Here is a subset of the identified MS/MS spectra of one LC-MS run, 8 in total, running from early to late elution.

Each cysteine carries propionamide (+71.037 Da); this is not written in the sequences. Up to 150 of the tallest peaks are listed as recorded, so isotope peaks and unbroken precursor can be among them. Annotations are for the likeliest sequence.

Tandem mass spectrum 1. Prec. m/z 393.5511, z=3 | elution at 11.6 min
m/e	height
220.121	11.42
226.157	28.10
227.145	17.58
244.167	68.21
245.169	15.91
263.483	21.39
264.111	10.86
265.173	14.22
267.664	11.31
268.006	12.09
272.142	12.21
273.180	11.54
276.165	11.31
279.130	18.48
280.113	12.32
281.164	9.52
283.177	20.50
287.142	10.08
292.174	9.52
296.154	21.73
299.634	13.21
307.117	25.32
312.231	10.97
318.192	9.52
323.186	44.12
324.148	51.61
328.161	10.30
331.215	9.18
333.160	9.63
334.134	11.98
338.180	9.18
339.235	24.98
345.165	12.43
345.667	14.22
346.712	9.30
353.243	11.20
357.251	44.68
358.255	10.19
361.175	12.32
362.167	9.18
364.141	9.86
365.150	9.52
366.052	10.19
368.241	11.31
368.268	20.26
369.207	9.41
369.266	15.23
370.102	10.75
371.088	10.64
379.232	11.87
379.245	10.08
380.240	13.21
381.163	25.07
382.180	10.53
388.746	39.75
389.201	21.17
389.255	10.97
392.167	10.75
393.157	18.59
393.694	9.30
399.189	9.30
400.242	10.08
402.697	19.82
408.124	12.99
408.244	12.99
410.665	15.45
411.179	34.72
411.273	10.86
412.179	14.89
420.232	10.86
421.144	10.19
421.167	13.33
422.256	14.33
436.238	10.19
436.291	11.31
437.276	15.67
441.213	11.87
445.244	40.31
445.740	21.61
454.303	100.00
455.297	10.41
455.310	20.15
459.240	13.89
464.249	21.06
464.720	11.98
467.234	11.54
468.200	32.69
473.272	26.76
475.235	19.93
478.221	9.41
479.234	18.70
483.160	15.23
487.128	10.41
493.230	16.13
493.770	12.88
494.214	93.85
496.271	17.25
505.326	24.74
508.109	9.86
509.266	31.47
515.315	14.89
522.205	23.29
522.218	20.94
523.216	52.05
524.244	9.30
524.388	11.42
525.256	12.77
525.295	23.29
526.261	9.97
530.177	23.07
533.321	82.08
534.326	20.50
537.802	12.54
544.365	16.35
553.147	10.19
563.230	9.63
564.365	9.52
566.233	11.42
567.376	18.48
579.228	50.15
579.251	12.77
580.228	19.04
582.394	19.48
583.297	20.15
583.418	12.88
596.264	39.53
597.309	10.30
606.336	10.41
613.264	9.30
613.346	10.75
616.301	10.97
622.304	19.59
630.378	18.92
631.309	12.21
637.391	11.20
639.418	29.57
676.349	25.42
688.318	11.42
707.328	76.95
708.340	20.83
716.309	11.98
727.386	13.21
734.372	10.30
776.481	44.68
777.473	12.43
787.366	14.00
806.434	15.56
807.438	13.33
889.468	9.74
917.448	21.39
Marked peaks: 244.167 is y_2, 357.251 is y_3, 454.303 is y_4, 582.394 is y_5, 639.418 is y_6, 776.481 is y_7, 388.746 is y_7²⁺, 525.295 is y_9²⁺, 226.157 is y_2-H2O, 436.291 is y_4-H2O, 437.276 is y_4-NH3, 473.272 is y_8-NH3²⁺, 522.205 is b_4-H2O, 579.228 is b_5-H2O, 707.328 is b_6-H2O, 402.697 is b_7-H2O²⁺, 917.448 is b_8-H2O, 459.240 is b_8-H2O²⁺, 283.177 is int(GKP), 323.186 is int(HGK), 411.179 is int(SWH), 468.200 is int(SWHG), 509.266 is int(WHGK), 245.169 is y_2 isotope, 358.255 is y_3 isotope, 412.179 is int(SWH) isotope, 455.310 is y_4 isotope, 580.228 is b_5-H2O isotope
Assignment: ESWHGKPLPK (high, 99%)
Elemental formula: C55H83N15O14 | Monoisotopic mass: 1177.6244 Da | Precursor mass error: +6.0 ppm | Bonds covered: 7 of 9

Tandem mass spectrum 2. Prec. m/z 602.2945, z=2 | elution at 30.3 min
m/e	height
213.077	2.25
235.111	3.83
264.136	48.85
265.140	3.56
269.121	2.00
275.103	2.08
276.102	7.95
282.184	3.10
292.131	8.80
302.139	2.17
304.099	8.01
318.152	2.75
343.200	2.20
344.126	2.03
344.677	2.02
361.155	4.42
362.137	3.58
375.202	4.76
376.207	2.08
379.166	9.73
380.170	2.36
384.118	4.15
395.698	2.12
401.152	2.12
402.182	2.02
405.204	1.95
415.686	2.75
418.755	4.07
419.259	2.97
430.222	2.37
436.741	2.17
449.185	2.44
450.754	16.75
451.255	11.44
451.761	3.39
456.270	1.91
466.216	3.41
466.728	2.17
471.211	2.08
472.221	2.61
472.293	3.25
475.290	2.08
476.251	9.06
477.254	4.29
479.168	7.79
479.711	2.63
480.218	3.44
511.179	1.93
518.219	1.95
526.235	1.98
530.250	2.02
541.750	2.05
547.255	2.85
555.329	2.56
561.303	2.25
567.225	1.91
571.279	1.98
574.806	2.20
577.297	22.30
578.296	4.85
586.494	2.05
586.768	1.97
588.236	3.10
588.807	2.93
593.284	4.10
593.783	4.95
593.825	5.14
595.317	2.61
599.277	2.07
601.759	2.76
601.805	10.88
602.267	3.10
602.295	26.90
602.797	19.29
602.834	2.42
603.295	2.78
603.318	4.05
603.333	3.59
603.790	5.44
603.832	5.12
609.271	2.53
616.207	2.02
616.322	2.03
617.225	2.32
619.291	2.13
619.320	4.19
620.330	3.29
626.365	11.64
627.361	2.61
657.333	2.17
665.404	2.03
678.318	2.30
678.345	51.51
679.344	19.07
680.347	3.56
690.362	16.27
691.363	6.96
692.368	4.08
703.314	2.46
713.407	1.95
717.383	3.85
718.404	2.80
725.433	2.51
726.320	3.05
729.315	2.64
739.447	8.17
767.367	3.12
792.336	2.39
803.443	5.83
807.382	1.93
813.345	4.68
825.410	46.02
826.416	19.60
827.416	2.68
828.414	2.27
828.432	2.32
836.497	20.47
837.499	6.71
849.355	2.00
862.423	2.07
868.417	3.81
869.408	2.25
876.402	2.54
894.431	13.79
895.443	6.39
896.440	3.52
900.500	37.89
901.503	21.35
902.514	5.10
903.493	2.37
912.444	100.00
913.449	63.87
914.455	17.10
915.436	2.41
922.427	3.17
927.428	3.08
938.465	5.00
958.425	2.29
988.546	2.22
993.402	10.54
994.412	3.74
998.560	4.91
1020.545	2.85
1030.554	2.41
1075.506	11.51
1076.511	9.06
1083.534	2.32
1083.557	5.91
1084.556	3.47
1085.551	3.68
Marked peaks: 472.293 is y_4, 619.320 is y_5, 690.362 is y_6, 803.443 is y_7, 900.500 is y_8, 450.754 is y_8²⁺, 304.099 is b_2, 401.152 is b_3, 555.329 is y_5-CH4SO, 626.365 is y_6-CH4SO, 739.447 is y_7-CH4SO, 836.497 is y_8-CH4SO, 418.755 is y_8-CH4SO²⁺, 276.102 is a_2, 593.284 is prec-H2O²⁺, 593.783 is prec-NH3²⁺, 602.295 is prec²⁺, 419.259 is y_8-CH4SO²⁺ isotope, 451.255 is y_8²⁺ isotope, 451.761 is y_8²⁺ 2nd isotope, 602.797 is prec²⁺ isotope, 603.295 is prec²⁺ 2nd isotope, 691.363 is y_6 isotope, 692.368 is y_6 2nd isotope, 837.499 is y_8-CH4SO isotope, 901.503 is y_8 isotope, 902.514 is y_8 2nd isotope
Assignment: CEPIAM[Oxidation]TVPR (high, 98%)
Elemental formula: C50H86N14O16S2 | Monoisotopic mass: 1202.5788 Da | Precursor mass error: -3.6 ppm | Bonds covered: 5 of 9

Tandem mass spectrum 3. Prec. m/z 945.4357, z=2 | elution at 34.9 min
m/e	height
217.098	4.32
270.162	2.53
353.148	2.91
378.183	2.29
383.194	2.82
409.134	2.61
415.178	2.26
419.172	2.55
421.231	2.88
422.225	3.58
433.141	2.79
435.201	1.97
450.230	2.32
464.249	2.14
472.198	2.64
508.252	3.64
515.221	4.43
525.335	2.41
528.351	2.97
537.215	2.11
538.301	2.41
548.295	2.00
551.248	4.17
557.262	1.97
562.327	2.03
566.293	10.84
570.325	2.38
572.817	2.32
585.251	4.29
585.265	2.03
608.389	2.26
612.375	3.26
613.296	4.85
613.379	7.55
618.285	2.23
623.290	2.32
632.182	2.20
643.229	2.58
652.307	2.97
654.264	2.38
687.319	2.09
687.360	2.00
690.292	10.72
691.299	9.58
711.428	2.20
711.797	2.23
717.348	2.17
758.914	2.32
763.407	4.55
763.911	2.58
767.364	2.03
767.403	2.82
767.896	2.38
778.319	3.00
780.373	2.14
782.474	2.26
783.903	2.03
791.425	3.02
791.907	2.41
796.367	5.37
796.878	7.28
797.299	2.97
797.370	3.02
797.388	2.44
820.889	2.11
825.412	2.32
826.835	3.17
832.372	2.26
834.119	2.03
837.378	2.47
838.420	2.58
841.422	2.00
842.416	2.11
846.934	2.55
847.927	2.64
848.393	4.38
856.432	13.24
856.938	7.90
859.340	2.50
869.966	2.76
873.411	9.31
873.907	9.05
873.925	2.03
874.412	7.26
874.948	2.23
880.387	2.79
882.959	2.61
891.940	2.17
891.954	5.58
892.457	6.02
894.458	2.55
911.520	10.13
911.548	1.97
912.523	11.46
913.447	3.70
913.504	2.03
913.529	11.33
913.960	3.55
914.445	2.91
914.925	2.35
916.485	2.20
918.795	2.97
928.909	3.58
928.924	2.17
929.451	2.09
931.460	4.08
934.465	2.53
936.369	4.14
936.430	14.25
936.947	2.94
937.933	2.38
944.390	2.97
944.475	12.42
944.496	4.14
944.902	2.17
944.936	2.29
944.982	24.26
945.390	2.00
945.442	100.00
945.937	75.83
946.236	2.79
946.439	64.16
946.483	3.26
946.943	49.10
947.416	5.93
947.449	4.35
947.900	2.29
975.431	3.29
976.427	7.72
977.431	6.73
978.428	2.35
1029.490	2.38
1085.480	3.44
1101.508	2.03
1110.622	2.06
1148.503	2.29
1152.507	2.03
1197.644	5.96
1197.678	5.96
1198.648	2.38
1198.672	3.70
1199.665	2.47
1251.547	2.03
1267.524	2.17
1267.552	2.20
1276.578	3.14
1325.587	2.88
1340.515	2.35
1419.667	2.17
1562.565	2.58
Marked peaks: 421.231 is y_3, 508.252 is y_4, 623.290 is y_5, 848.393 is y_8, 1267.552 is y_13, 796.367 is y_17²⁺, 873.411 is y_19²⁺, 566.293 is b_7, 767.364 is b_10, 1419.667 is y_15-H2O, 378.183 is b_5-H2O, 435.201 is b_6-H2O, 538.301 is a_7, 936.430 is prec-H2O²⁺, 945.442 is prec²⁺, 873.907 is y_19²⁺ isotope, 874.412 is y_19²⁺ 2nd isotope, 945.937 is prec²⁺ isotope, 946.439 is prec²⁺ 2nd isotope, 946.943 is prec²⁺ 3rd isotope
Assignment: SGPGPGLGSGSTSGPADSVM[Oxidation]R (fairly high, 90%)
Elemental formula: C75H124N24O31S | Monoisotopic mass: 1888.8585 Da | Precursor mass error: -0.9 ppm | Bonds covered: 9 of 20

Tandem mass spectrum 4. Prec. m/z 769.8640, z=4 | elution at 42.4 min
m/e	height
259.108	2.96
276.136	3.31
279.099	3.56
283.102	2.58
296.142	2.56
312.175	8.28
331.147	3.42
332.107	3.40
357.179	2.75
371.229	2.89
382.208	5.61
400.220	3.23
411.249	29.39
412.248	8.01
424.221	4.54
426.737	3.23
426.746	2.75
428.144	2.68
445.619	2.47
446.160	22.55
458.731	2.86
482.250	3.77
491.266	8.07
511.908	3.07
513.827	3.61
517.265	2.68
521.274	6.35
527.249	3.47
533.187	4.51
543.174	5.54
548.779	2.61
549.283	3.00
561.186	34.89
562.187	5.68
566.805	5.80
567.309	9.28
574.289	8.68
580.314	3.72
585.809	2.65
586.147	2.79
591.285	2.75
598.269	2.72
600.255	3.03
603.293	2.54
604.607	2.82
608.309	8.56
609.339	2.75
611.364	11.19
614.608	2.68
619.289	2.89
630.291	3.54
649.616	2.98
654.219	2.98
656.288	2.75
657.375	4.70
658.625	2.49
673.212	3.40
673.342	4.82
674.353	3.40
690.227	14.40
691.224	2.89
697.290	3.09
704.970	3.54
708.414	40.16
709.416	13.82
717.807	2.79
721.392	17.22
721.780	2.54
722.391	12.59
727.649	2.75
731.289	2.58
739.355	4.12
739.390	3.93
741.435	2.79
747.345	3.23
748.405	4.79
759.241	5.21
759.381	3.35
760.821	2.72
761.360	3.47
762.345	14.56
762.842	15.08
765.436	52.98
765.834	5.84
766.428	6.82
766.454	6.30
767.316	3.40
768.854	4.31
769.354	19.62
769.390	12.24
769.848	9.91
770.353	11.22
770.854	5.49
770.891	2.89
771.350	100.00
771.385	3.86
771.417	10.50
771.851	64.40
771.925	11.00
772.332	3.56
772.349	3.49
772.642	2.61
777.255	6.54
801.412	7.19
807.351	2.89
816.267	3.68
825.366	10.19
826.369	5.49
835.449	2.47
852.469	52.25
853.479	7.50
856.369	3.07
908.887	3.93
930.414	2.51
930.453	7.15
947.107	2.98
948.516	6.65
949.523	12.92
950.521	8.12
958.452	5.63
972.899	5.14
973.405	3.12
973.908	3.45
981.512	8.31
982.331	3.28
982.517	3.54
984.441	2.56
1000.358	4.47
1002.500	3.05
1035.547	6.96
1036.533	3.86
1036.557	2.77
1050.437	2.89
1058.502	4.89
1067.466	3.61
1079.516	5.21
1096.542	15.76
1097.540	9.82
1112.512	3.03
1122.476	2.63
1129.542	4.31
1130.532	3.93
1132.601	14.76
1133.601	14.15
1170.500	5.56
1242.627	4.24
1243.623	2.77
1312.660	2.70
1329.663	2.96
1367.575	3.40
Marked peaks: 521.274 is y_4, 608.309 is y_5, 721.392 is y_6, 948.516 is y_9, 1035.547 is y_10, 1132.601 is y_11, 566.805 is y_11²⁺, 772.332 is b_13²⁺, 908.887 is b_15²⁺, 972.899 is b_16²⁺, 591.285 is y_5-NH3, 296.142 is y_5-NH3²⁺, 276.136 is a_3, 722.391 is y_6 isotope, 973.405 is b_16²⁺ isotope, 973.908 is b_16²⁺ 2nd isotope, 1036.557 is y_10 isotope, 1133.601 is y_11 isotope
Assignment: GM[Oxidation]VCQEHSCKPGQVCQPSGGILSCVTK (fairly high, 90%)
Elemental formula: C125H210N38O42S5 | Monoisotopic mass: 3075.4068 Da | Precursor mass error: +6.5 ppm | Bonds covered: 8 of 26

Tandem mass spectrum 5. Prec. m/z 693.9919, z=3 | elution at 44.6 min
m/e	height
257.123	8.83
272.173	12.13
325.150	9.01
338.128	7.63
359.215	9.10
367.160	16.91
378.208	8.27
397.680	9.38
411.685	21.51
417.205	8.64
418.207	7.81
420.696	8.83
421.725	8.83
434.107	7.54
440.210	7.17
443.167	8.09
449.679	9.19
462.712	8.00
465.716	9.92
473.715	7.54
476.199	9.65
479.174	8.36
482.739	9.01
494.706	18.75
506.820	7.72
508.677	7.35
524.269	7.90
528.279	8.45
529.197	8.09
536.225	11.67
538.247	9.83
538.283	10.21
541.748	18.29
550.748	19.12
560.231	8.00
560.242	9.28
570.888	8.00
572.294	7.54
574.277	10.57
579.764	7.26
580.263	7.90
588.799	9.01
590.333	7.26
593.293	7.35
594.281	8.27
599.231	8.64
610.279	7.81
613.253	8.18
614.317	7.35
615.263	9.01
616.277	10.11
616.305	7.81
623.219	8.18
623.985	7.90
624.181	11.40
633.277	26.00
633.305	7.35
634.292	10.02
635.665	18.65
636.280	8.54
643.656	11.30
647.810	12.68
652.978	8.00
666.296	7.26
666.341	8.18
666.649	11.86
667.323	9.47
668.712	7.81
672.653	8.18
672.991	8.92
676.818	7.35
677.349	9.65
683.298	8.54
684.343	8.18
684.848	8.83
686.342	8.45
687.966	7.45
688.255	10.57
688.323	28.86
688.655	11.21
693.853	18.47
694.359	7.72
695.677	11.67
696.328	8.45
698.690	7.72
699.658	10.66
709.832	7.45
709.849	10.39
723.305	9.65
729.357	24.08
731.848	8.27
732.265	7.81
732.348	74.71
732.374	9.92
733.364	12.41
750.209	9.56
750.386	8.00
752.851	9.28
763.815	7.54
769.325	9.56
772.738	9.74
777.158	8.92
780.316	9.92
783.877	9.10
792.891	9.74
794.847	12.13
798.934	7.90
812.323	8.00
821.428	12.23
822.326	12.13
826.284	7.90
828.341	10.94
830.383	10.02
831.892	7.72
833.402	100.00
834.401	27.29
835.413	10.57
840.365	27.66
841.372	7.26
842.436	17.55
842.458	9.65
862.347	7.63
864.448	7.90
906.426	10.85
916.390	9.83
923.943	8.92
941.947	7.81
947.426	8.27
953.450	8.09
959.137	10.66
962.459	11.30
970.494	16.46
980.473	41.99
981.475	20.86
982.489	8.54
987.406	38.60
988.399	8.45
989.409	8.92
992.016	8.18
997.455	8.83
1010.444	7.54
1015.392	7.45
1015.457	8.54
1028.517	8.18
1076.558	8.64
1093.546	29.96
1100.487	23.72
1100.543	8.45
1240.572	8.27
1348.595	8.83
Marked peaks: 633.277 is y_6, 732.348 is y_7, 833.402 is y_8, 417.205 is y_8²⁺, 980.473 is y_9, 1093.546 is y_10, 1240.572 is y_11, 906.426 is y_17²⁺, 769.325 is b_7, 840.365 is b_8, 987.406 is b_9, 1100.487 is b_10, 550.748 is b_10²⁺, 1348.595 is b_12, 615.263 is y_6-H2O, 962.459 is y_9-H2O, 538.283 is y_10-H2O²⁺, 647.810 is y_12-NH3²⁺, 338.128 is b_3-H2O, 411.685 is b_8-H2O²⁺, 541.748 is b_10-H2O²⁺, 666.296 is b_12-NH3²⁺, 672.653 is prec-CH4SO³⁺, 688.323 is prec-NH3³⁺, 672.991 is prec-CH4SO³⁺ isotope, 688.655 is prec-NH3³⁺ isotope, 834.401 is y_8 isotope, 841.372 is b_8 isotope, 981.475 is y_9 isotope
Assignment: MHSPQTSAM[Oxidation]LFTVDNEAGK (fairly high, 90%)
Elemental formula: C87H138N24O31S2 | Monoisotopic mass: 2078.9401 Da | Precursor mass error: +6.6 ppm | Bonds covered: 8 of 18

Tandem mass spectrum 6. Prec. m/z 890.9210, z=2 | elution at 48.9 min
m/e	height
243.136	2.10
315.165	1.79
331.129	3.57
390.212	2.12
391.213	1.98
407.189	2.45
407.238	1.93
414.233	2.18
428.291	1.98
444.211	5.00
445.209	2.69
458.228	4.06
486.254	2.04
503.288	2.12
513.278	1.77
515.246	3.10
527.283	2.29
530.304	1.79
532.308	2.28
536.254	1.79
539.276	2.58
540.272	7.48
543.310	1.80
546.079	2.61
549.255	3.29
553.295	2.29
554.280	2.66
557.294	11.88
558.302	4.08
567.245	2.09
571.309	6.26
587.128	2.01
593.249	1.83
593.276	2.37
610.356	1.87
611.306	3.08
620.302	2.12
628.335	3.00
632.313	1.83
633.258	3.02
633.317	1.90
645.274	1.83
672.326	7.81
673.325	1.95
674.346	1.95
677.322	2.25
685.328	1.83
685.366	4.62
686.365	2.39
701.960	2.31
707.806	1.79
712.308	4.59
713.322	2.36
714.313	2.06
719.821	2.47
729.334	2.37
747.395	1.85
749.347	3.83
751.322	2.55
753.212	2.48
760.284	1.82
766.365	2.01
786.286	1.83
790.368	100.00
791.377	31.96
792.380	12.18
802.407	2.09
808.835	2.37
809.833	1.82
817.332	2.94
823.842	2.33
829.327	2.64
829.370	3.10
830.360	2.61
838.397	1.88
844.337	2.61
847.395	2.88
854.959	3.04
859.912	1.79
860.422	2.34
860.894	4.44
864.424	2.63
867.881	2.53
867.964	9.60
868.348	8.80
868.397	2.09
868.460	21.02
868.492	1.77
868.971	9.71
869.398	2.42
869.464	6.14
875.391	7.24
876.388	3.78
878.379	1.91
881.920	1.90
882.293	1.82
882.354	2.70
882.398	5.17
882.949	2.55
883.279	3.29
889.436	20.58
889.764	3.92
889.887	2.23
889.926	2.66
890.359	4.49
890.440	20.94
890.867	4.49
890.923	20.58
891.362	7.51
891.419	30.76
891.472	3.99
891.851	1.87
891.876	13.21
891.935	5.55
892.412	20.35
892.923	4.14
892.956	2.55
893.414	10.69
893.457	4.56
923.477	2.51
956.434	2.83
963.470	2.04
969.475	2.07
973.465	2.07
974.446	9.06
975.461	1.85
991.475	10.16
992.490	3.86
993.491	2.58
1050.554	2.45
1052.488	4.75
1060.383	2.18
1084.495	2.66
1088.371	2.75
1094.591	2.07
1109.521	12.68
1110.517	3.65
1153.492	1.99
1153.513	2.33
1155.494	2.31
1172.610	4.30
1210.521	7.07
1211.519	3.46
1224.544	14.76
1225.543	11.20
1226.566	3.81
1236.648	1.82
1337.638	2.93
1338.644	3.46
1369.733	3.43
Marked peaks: 390.212 is y_3, 790.368 is y_7, 1052.488 is y_9, 1109.521 is y_10, 1224.544 is y_11, 1337.638 is y_12, 243.136 is b_2, 444.211 is b_4, 557.294 is b_5, 672.326 is b_6, 729.334 is b_7, 991.475 is b_9, 539.276 is b_5-H2O, 540.272 is b_5-NH3, 712.308 is b_7-NH3, 875.391 is b_8-NH3, 973.465 is b_9-H2O, 974.446 is b_9-NH3, 881.920 is prec-H2O²⁺, 882.398 is prec-NH3²⁺, 890.923 is prec²⁺, 315.165 is int(SNL), 558.302 is b_5 isotope, 673.325 is b_6 isotope, 791.377 is y_7 isotope, 792.380 is y_7 2nd isotope, 876.388 is b_8-NH3 isotope, 891.419 is prec²⁺ isotope, 1110.517 is y_10 isotope, 1225.543 is y_11 isotope, 1338.644 is y_12 isotope
Assignment: LESNLDGYVPTSDSQR (fairly high, 90%)
Elemental formula: C74H117N21O30 | Monoisotopic mass: 1779.8275 Da | Precursor mass error: -0.0 ppm | Bonds covered: 7 of 15

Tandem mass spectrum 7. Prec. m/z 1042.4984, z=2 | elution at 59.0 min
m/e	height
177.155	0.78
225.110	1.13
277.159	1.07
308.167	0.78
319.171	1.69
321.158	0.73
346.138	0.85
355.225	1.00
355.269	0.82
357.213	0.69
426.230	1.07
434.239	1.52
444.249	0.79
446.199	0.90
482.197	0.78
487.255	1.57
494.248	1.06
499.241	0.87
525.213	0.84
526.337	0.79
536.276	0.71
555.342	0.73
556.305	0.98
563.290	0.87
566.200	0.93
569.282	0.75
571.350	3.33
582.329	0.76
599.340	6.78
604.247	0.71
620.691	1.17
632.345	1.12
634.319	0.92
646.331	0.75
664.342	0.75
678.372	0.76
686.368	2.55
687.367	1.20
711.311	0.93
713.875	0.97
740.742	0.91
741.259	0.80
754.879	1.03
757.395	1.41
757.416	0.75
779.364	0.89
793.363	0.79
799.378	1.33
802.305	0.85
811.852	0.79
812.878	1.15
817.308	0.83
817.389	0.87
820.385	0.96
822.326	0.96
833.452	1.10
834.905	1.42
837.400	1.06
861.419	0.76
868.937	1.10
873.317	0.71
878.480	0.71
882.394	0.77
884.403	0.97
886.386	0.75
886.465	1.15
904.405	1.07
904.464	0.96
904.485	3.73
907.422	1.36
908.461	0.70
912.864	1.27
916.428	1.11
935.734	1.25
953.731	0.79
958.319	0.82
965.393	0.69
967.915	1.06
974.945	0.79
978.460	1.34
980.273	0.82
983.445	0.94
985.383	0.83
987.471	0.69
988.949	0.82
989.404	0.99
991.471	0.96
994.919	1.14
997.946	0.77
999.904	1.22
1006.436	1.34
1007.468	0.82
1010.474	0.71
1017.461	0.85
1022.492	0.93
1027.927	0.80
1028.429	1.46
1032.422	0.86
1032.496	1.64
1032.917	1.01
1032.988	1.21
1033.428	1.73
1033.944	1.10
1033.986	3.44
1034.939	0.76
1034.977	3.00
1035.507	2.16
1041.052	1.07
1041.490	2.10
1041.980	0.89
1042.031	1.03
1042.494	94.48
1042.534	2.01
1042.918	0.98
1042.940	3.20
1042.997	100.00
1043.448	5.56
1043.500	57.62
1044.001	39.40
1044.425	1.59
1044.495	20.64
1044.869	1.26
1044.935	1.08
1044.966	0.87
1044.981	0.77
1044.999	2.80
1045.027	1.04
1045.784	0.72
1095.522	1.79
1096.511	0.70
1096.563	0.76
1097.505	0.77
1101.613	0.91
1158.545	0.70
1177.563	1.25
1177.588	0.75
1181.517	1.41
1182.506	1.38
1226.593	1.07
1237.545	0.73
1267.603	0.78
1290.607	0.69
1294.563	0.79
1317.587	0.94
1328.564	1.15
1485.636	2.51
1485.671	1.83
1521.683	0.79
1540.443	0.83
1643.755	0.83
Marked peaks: 321.158 is y_2, 434.239 is y_3, 563.290 is y_4, 664.342 is y_5, 907.422 is y_7, 1485.636 is y_13, 978.460 is y_17²⁺, 599.340 is b_5, 686.368 is b_6, 757.395 is b_7, 904.485 is b_8, 1177.563 is b_11, 1521.683 is b_14, 646.331 is y_5-H2O, 886.465 is b_8-H2O, 1033.986 is prec-NH3²⁺, 1042.494 is prec²⁺, 687.367 is b_6 isotope
Assignment: KEDLISAFGTDDQTEICK (fairly high, 90%)
Elemental formula: C88H142N22O34S | Monoisotopic mass: 2082.9780 Da | Precursor mass error: +2.1 ppm | Bonds covered: 10 of 17

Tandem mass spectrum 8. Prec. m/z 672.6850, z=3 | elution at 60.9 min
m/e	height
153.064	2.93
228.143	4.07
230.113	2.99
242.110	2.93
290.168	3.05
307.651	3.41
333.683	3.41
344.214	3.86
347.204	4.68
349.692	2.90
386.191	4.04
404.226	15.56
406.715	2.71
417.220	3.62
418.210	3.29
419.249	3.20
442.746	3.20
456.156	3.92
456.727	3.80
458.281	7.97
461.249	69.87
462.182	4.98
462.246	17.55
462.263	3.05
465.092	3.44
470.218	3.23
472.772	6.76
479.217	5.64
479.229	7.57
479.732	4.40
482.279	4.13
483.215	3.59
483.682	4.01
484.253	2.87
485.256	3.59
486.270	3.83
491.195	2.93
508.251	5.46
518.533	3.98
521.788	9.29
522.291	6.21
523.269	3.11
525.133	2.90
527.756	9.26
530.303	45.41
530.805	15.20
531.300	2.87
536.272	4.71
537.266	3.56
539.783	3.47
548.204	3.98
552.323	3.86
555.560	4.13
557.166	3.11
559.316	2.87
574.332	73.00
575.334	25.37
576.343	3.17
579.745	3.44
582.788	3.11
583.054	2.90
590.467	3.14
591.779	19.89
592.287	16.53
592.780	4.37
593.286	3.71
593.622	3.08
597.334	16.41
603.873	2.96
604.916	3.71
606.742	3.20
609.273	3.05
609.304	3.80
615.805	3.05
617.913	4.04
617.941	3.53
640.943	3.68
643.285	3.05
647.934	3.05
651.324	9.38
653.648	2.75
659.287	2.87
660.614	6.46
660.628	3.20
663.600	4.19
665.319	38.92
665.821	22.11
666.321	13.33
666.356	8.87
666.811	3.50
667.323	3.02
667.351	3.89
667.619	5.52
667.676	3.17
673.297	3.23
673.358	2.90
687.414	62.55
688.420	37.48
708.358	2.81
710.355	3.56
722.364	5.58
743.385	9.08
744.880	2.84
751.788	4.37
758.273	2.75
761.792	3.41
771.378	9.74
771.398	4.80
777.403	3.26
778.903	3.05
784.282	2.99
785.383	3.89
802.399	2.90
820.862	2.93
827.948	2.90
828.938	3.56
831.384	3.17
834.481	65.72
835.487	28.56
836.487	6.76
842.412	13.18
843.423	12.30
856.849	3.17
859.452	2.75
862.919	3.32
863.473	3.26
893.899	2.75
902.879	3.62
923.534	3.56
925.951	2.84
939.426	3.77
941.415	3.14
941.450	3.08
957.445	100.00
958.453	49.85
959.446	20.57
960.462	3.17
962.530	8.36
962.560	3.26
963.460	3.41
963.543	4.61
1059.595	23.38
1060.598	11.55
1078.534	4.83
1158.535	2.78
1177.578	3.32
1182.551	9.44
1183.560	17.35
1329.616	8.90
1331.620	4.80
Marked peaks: 347.204 is y_3, 404.226 is y_4, 461.249 is y_5, 574.332 is y_6, 687.414 is y_7, 344.214 is y_7²⁺, 834.481 is y_8, 962.530 is y_9, 1059.595 is y_10, 530.303 is y_10²⁺, 710.355 is y_13²⁺, 484.253 is b_4, 597.334 is b_5, 771.378 is b_6, 386.191 is b_6²⁺, 842.412 is b_7, 957.445 is b_8, 479.229 is b_8²⁺, 527.756 is b_9²⁺, 1182.551 is b_10, 591.779 is b_10²⁺, 1329.616 is b_11, 665.319 is b_11²⁺, 472.772 is y_9-H2O²⁺, 521.788 is y_10-NH3²⁺, 290.168 is b_5-H2O²⁺, 939.426 is b_8-H2O, 470.218 is b_8-H2O²⁺, 582.788 is b_10-H2O²⁺, 743.385 is a_6, 230.113 is int(GAT), 486.270 is int(PQFI), 479.732 is b_8²⁺ isotope, 522.291 is y_10-NH3²⁺ isotope, 530.805 is y_10²⁺ isotope, 575.334 is y_6 isotope, 592.287 is b_10²⁺ isotope, 665.821 is b_11²⁺ isotope, 666.321 is b_11²⁺ 2nd isotope, 688.420 is y_7 isotope, 835.487 is y_8 isotope, 836.487 is y_8 2nd isotope, 958.453 is b_8 isotope, 1060.598 is y_10 isotope
Assignment: RPTEICADPQFIIGGATR (high, 99%)
Elemental formula: C87H142N26O27S | Monoisotopic mass: 2015.0258 Da | Precursor mass error: +3.6 ppm | Bonds covered: 12 of 17

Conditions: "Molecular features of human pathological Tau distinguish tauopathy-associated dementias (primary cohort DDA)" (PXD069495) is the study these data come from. The biological source of the sample is Homo sapiens. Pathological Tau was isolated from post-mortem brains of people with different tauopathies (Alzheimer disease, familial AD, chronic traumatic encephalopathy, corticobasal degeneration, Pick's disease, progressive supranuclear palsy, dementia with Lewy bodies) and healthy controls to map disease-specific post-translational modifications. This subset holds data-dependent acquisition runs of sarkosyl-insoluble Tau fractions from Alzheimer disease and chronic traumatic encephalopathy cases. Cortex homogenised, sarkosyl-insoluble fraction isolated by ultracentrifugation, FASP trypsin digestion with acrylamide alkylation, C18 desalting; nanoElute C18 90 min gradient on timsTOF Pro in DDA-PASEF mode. The sample: material: cerebral cortex; clinical group: Alzheimer disease; extract: sarkosyl-insoluble fraction. The proteins were cleaved with trypsin. The experiment used timsTOF Pro as its mass spectrometer.